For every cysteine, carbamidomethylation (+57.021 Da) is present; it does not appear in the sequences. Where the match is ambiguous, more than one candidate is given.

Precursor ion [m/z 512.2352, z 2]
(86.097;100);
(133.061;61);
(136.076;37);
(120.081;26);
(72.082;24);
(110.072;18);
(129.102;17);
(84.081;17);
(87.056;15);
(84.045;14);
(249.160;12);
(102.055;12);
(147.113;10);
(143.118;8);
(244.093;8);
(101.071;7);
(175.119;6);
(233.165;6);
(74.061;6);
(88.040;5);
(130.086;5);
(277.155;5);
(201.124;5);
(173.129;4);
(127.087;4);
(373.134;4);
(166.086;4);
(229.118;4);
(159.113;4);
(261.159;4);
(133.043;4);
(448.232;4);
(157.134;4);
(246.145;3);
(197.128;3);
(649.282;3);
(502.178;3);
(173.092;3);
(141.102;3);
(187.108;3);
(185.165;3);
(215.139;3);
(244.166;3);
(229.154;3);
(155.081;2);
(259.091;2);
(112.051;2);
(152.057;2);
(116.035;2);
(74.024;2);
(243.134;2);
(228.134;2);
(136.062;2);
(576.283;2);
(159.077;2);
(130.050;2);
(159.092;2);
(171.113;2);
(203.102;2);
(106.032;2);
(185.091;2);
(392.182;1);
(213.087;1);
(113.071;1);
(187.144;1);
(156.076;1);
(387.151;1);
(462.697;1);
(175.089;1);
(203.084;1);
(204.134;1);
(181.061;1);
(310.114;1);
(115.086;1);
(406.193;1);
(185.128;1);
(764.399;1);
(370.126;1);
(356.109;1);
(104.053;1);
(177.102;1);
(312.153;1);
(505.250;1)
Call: YIDQEELN (prob. 95%)
Monoisotopic mass: 1022.4557 Da; Error: +0.2 ppm; Intensity explained: 55%; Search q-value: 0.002; Observed mass: 1022.456 Da; Termini: one end was not made by the enzyme
Identified fragments: 133.061 is y1, 246.145 is y2, 277.155 is b2, 392.182 is b3, 649.282 is b5, 116.035 is y1-17, 228.134 is y2-18, 229.118 is y2-17, 249.160 is a2, 215.139 is int EL-28, 243.134 is int EL, 244.093 is int DQ, 259.091 is int EE, 373.134 is int DQE, 387.151 is int QEE, 502.178 is int DQEE, 84.045 is E-18 immonium, 86.097 is L/I immonium, 87.056 is N immonium, 88.040 is D immonium, 101.071 is Q immonium, 102.055 is E immonium, 136.076 is Y immonium

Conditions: The sample was taken from Mus musculus. Recorded for this sample: strain: NOD; material: pancreatic islets. Protease: trypsin. Measurements were performed with timsTOF as the instrument. Processing: isotope clusters collapsed and converted to charge 1; other peaks left as measured.